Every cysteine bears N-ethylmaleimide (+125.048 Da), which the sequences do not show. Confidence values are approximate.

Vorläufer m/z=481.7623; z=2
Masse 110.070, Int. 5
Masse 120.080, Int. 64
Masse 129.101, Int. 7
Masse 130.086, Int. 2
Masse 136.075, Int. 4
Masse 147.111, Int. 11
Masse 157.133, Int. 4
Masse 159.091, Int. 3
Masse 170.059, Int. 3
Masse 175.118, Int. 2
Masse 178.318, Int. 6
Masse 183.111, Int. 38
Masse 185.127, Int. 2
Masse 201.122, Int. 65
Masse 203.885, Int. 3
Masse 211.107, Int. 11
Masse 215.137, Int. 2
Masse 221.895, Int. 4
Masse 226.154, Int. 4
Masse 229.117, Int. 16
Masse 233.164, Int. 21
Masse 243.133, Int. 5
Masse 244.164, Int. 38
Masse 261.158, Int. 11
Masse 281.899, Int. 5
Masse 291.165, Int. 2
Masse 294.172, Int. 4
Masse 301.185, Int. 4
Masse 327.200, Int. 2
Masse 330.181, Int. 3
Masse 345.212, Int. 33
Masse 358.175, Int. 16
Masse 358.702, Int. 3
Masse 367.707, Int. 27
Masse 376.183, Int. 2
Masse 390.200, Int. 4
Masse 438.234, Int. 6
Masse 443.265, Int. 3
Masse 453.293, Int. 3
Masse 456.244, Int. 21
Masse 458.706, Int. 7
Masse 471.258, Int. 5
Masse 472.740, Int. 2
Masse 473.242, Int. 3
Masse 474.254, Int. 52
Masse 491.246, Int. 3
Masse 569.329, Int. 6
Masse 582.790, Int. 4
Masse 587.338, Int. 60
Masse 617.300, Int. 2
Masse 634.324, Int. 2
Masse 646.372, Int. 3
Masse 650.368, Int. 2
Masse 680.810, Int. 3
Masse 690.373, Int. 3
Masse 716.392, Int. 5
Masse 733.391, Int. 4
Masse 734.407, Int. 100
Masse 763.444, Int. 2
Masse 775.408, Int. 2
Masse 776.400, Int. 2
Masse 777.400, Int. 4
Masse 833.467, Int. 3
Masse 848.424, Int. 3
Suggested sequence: EVFLETPK - 0.99
Elemental formula: C45H71N9O14; Monoisotopic mass: 961.5120 Da; Error: -2.1 ppm
Peak assignments: 734.407 is y6, 201.122 is a2, 120.080 is imm F, 587.338 is y5, 474.254 is y4, 244.164 is y2, 345.212 is y3, 367.707 is y6^2, 456.244 is y4-H2O, 233.164 is internal FL-CO, 358.175 is b3-H2O, 229.117 is b2, 261.158 is internal FL, 211.107 is b2-H2O, 147.111 is y1, 129.101 is y1-H2O, 569.329 is y5-H2O, 716.392 is y6-H2O, 471.258 is b4-H2O, 243.133 is internal LE, 294.172 is y5^2, 390.200 is internal FLE, 226.154 is y2-H2O, 358.702 is y6-H2O^2, 491.246 is internal FLET, 833.467 is y7, 473.242 is precursor-NH3^2, 130.086 is y1-NH3, 327.200 is y3-H2O, 215.137 is internal LE-CO, 376.183 is b3

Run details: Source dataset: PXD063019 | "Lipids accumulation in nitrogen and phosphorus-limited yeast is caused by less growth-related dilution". The study covers Yarrowia lipolytica and Rhodotorula toruloides. Conditions of this sample: strain: IFO0880; material: cells; method: label-free data-dependent acquisition, Orbitrap Fusion Lumos. The peptides come from proteins digested with trypsin. Fragmentation was done with HCD.